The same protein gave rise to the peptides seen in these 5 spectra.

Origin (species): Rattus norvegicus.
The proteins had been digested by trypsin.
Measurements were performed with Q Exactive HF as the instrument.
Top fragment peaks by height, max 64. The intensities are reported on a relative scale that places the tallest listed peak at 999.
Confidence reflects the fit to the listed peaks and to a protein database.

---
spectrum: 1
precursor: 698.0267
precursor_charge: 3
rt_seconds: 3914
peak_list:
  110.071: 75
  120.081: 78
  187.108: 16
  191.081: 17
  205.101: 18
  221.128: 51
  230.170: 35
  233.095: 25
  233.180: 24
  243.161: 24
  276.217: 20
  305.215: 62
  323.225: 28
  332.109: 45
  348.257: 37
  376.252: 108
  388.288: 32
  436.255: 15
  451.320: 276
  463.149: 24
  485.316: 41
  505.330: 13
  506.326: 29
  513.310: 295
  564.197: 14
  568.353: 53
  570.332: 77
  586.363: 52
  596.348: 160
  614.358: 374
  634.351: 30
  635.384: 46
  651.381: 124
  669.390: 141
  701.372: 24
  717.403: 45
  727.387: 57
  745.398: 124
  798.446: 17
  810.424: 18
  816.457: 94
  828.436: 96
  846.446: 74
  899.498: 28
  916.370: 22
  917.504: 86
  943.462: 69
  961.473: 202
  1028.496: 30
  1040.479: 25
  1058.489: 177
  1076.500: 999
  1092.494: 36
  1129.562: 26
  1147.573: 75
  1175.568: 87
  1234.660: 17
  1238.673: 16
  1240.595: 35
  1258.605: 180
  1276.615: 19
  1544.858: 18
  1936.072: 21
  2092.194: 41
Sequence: (tmtpro)-AHTMTDDVTFW(diox)K(tmtpro), probability 90%
Marked peaks: 1076.50 = b7; 614.36 = b3; 513.31 = b2; 451.32 = y1; 961.47 = b6; 1258.61 = b9-18; 1058.49 = b7-18; 596.35 = b3-18; 669.39 = y2; 745.40 = b4; 651.38 = y2-18; 376.25 = b1; 828.44 = b5-18; 816.46 = y3; 1175.57 = b8; 917.50 = y4; 120.08 = Imm-F; 1147.57 = a8; 110.07 = Imm-H; 846.45 = b5; 943.46 = b6-18; 305.22 = whole tag; 727.39 = b4-18; 586.36 = a3; 332.11 = int. TDD; 717.40 = a4; 485.32 = a2; 348.26 = a1; 899.50 = y4-18; 233.10 = int. TM; 463.15 = int. MTDD; 1276.62 = b9; 205.10 = int. TM-28; 798.45 = y3-18

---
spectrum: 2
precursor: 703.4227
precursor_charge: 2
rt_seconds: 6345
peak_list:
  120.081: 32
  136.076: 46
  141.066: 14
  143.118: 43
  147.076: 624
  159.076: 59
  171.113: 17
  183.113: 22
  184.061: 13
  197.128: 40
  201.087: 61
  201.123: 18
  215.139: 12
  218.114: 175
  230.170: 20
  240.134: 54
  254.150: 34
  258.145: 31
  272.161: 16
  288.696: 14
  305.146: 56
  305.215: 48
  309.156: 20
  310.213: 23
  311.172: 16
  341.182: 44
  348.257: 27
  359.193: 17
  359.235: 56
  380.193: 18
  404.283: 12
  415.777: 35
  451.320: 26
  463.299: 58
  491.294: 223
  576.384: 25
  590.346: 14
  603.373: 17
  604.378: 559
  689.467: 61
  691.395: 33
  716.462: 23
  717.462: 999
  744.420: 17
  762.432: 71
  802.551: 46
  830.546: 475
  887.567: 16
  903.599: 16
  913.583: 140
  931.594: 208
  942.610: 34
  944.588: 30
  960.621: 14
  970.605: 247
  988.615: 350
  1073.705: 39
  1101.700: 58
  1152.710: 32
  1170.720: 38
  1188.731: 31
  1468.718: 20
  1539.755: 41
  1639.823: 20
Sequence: (tmtpro)-WLLLTGISAQ, probability 99%
Marked peaks: 717.46 = b3; 147.08 = y1; 604.38 = b2; 830.55 = b4; 988.62 = b6; 970.61 = b6-18; 491.29 = b1; 931.59 = b5; 218.11 = y2; 913.58 = b5-18; 689.47 = a3; 201.09 = y2-17; 159.08 = int. TG; 1101.70 = b7; 463.30 = a1; 305.15 = y3; 240.13 = int. GIS-18; 305.22 = whole tag; 802.55 = a4; 143.12 = int. GI-28; 197.13 = int. LT-18; 1073.71 = a7; 1170.72 = b8-18; 254.15 = int. LTG-18; 258.15 = int. GIS; 1188.73 = b8; 576.38 = a2; 183.11 = int. IS-18; 201.12 = int. IS; 171.11 = int. GI; 359.19 = int. TGIS; 272.16 = int. LTG; 903.60 = a5; 960.62 = a6; 141.07 = int. TG-18; 215.14 = int. LT

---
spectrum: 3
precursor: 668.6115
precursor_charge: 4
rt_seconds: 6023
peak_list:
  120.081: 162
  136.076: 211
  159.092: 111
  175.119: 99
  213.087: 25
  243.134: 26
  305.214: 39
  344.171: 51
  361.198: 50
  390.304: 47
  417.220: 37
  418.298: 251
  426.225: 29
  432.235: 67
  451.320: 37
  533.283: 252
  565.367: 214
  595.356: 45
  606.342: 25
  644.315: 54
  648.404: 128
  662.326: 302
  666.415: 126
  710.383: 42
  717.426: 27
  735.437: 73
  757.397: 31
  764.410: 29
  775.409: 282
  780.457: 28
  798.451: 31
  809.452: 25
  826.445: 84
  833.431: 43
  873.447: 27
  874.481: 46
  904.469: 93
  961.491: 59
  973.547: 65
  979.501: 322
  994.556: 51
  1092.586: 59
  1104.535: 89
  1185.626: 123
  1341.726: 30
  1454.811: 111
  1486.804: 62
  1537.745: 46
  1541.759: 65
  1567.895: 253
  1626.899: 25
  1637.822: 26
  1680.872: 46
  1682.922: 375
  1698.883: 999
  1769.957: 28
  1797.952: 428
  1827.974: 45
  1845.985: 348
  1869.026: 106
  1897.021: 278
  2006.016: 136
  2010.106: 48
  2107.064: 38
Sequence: (tmtpro)-LFTC(cam)YDLLRPDVVLETAWR, probability 99%
Marked peaks: 1698.88 = b11; 1797.95 = b12; 1682.92 = y14; 1845.99 = y15; 662.33 = y5; 775.41 = y6; 1897.02 = b13; 1567.90 = y13; 533.28 = y4; 418.30 = b1; 565.37 = b2; 136.08 = Imm-Y; 120.08 = Imm-F; 2006.02 = y16; 648.40 = b3-18; 666.42 = b3; 1185.63 = y10; 159.09 = Imm-W; 1454.81 = y12; 1869.03 = a13; 175.12 = y1; 1104.54 = b6; 826.45 = b4; 432.24 = y3; 973.55 = y8; 1486.80 = b9; 644.32 = y5-18; 344.17 = y2-17; 361.20 = y2; 2010.11 = b14; 390.30 = a1; 874.48 = y7; 1680.87 = b11-18; 1827.97 = y15-18; 305.21 = whole tag; 2107.06 = y17; 757.40 = y6-18; 798.45 = a4; 1341.73 = y11; 1769.96 = a12; 243.13 = int. LE; 213.09 = int. PD

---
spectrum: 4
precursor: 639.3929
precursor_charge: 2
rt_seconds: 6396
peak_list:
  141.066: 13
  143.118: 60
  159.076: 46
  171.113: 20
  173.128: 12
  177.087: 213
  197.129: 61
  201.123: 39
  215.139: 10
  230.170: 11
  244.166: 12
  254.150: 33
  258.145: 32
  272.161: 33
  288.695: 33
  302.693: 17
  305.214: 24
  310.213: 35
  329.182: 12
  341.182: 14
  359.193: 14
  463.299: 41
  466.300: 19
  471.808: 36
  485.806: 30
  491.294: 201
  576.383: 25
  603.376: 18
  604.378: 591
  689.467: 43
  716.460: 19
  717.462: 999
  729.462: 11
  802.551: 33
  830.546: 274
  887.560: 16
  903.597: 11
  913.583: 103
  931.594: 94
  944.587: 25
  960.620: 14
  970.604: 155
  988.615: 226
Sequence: (tmtpro)-WLLLTGISA, probability 99%
Marked peaks: 717.46 = b3; 604.38 = b2; 830.55 = b4; 988.62 = b6; 177.09 = y2; 491.29 = b1; 970.60 = b6-18; 913.58 = b5-18; 931.59 = b5; 197.13 = int. LT-18; 143.12 = int. GI-28; 159.08 = y2-18; 689.47 = a3; 463.30 = a1; 201.12 = int. IS; 802.55 = a4; 272.16 = y3-18; 258.15 = int. GIS; 576.38 = a2; 305.21 = whole tag; 171.11 = int. GI; 359.19 = int. TGIS; 960.62 = a6; 173.13 = int. IS-28; 329.18 = y4-18; 903.60 = a5; 215.14 = int. LT

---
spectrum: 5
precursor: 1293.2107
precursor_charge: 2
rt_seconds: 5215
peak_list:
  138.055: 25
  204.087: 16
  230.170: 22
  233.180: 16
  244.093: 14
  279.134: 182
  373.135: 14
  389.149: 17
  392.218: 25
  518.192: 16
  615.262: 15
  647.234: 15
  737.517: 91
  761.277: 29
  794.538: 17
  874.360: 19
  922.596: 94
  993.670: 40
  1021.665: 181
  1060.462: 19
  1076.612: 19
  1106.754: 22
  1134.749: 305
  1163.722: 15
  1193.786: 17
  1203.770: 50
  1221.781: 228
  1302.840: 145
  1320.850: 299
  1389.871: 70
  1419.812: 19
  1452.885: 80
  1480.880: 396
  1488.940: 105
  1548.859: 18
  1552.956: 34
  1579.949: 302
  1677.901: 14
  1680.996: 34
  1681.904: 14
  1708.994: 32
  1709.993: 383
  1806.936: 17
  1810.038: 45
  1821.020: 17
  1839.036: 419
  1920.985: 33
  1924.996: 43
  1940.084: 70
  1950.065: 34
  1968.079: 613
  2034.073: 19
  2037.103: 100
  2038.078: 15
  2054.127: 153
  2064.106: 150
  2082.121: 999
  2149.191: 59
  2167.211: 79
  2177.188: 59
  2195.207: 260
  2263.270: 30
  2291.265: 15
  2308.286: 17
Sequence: (tmtpro)-K(tmtpro)GQVLSVC(cam)VEEENIIPY, probability 99%
Marked peaks: 1480.88 = b8; 1134.75 = b5; 1579.95 = b9; 1320.85 = b7; 1221.78 = b6; 279.13 = y2; 1021.67 = b4; 2064.11 = b13-17; 1302.84 = b7-18; 922.60 = b3; 737.52 = b1; 1452.89 = a8; 2177.19 = b14-17; 1203.77 = b6-18; 993.67 = a4; 1950.07 = b12-17; 1681.00 = a10; 1708.99 = b10; 392.22 = y3; 1106.75 = a5; 389.15 = int. C(cam)VE; 794.54 = b2; 1821.02 = b11-17; 1193.79 = a6; 518.19 = int. C(cam)VEE; 373.14 = int. EEN

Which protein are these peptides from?
Clathrin heavy chain 1 (Cltc, P11442).